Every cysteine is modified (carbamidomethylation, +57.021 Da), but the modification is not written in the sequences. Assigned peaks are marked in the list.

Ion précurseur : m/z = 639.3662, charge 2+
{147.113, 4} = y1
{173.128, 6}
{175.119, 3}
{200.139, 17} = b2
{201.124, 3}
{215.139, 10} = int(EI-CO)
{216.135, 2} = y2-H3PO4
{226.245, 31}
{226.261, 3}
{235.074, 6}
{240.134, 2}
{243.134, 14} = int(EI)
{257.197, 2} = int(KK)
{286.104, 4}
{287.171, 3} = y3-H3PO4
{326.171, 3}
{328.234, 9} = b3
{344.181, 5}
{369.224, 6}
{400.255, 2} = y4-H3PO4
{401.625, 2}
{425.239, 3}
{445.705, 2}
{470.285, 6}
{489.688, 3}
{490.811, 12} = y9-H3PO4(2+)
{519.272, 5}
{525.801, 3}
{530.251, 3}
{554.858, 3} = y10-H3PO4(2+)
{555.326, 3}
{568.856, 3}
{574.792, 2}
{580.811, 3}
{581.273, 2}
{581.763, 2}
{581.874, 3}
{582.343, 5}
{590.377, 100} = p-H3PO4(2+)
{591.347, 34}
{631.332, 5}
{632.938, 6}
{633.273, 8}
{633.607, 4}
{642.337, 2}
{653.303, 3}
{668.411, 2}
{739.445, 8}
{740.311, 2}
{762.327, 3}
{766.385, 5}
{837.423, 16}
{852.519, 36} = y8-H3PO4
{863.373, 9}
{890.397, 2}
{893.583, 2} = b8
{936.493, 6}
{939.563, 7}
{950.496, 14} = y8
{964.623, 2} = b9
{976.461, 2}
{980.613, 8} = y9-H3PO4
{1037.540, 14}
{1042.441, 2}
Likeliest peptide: AKKPEILLAS[Phospho]K
P(correct): 99%
PTMs: phosphorylation on S10
Calculated monoisotopic mass: 1276.7156 Da
Error: +1.8 ppm
Share of listed intensity explained: 48%
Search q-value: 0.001
Precursor neutral mass: 1276.718 Da
Residues the ladder does not order: A1-K2, P4-L8
Probably co-isolated: DSTITDEDIDR, 2+, precursor 640.29. Ions: y1 175.119, b6 633.273, y6 762.327, y7 863.373, y8 976.461

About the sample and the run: Material from Arabidopsis thaliana was analysed. Sample details: strain: Col-0; genotype: wild type; material: root; treatment: abscisic acid (ABA); dose: 50 µM; time: 0 min; extract: phosphopeptide enrichment (HAMMOC). The digest was prepared with trypsin. Fragment spectra were generated by HCD and measured on Q Exactive.